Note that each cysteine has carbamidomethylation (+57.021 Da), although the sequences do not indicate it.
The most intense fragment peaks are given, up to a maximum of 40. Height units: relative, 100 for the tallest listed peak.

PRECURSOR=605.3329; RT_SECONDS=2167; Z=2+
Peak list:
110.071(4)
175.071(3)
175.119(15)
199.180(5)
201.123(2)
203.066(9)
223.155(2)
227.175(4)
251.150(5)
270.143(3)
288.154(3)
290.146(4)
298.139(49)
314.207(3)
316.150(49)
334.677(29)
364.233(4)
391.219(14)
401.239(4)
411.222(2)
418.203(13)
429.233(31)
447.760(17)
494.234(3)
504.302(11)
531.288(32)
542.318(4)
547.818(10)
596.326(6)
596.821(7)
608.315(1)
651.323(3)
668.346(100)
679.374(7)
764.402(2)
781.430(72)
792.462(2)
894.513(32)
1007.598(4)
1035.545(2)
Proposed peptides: {"DSLLIHLQDR": "99%"}
Elemental formula: C52H88N16O17; Theoretical neutral mass: 1208.6513 Da; Share of listed intensity explained: 99%; Bonds covered: 9 of 9; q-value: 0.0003; Residues whose order the peaks leave open: none
Matched peaks: 110.071 [immonium H] | 175.071 [a2] | 175.119 [y1] | 199.180 [internal-LL-CO] | 201.123 [internal-SL] | 203.066 [b2] | 223.155 [internal-IH-CO] | 227.175 [internal-LL] | 251.150 [internal-IH] | 288.154 [a3] | 290.146 [y2] | 298.139 [b3-H2O] | 314.207 [internal-SLL] | 316.150 [b3] | 334.677 [y5^2] | 364.233 [internal-LIH] | 391.219 [y6^2] | 401.239 [a4] | 411.222 [b4-H2O] | 418.203 [y3] | 429.233 [b4] | 447.760 [y7^2] | 494.234 [internal-HLQD] | 504.302 [y8^2] | 531.288 [y4] | 542.318 [b5] | 547.818 [y9^2] | 596.326 [precursor-H2O^2] | 596.821 [precursor-NH3^2] | 651.323 [y5-NH3] | 668.346 [y5] | 679.374 [b6] | 764.402 [y6-NH3] | 781.430 [y6] | 792.462 [b7] | 894.513 [y7] | 1007.598 [y8] | 1035.545 [b9]

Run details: The sample: run type: standard; material: synthetic tryptic peptide pool. How were the spectra acquired? On Orbitrap Fusion ETD, using HCD. Sample: chemically synthesised peptides.